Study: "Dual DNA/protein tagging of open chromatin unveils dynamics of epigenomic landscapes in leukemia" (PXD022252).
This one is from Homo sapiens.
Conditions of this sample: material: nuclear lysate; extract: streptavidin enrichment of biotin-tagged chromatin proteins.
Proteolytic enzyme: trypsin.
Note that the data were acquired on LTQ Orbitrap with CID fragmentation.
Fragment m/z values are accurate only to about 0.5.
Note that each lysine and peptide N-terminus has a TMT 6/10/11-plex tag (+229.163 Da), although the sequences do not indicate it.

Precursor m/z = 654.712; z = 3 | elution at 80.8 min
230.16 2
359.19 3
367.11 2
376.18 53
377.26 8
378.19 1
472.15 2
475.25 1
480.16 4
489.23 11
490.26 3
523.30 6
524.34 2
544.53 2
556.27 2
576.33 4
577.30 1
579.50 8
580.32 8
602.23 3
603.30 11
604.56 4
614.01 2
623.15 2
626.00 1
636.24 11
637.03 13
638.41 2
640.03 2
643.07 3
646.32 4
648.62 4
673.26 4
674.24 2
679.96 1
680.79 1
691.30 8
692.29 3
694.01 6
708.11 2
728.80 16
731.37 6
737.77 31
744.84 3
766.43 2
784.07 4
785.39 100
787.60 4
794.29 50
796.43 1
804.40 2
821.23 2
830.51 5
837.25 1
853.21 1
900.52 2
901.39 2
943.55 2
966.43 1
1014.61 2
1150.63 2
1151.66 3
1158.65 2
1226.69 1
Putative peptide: M(ox)IIPSLEELDSLK (prob. 99%)
Modifications: oxidation on M1
Chemical formula: C82[13C]8H154N16[15N]2O27S
Monoisotopic mass: 1961.1161 Da
Explained intensity: 43%
Backbone bonds with an ion: 6 of 12
From protein: Nucleolar and spindle-associated protein 1 (NUSAP1, Q9BXS6)
Position in protein: 1-13
Neutral mass: 1961.114 Da
Stretches of unproven order: M1-I3, P4-L6, E7-L9
Annotation: 359.19: y1-NH3; 376.18: y1; 489.23: y2; 576.33: y3; 577.30: y3 iso1; 603.30: b3; 636.24: b9++; 673.26: y4-H2O; 691.30: y4; 692.29: y4 iso1; 694.01: b10++; 737.77: b11++; 794.29: b12++; 900.52: b6